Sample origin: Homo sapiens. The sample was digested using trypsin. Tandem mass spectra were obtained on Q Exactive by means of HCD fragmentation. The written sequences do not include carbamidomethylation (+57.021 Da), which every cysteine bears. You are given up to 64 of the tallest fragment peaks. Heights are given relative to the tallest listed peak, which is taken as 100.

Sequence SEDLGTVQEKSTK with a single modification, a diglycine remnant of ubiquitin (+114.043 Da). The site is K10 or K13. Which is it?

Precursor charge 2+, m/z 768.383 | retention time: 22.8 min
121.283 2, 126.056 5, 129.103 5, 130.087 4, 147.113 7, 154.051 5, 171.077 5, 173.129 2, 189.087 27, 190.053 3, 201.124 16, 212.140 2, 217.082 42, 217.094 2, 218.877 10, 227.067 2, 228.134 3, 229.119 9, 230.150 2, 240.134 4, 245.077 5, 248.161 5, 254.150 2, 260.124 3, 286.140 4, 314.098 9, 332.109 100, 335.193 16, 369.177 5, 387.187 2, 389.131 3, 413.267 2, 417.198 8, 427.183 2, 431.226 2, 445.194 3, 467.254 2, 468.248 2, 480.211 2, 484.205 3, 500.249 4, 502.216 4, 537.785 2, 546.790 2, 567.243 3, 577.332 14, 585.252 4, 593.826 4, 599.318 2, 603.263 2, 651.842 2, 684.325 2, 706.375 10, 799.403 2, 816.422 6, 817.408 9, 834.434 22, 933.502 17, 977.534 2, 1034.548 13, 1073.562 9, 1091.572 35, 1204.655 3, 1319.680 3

The modification is assigned to K10: SEDLGTVQEK[+114.0429]STK. Take y1 at 147.113, y2 at 248.161 and y3 at 335.193: this evidence fits K10 and not K13.

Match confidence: 99%
What each peak is:
y1-H2O 129.103
y1-NH3 130.087
y1 147.113
internal TV-CO 173.129
a2 189.087
internal TV 201.124
b2 217.082
internal ED-H2O 227.067
internal VQ 228.134
internal DL 229.119
y2-H2O 230.150
internal ED 245.077
y2 248.161
internal DLG 286.140
b3-H2O 314.098
b3 332.109
y3 335.193
internal DLGT 387.187
a4 417.198
b4-H2O 427.183
internal K[+114.0429]ST 431.226
b4 445.194
y7^2 467.254
b5-H2O 484.205
internal QEK[+114.0429] 500.249
b5 502.216
y4 577.332
b6-H2O 585.252
y10-H2O^2 593.826
internal VQEK[+114.0429] 599.318
b6 603.263
b7-H2O 684.325
y5 706.375
y6-H2O 816.422
y6-NH3 817.408
y6 834.434
y7 933.502
y8 1034.548
y9-H2O 1073.562
y9 1091.572
y10 1204.655
y11 1319.680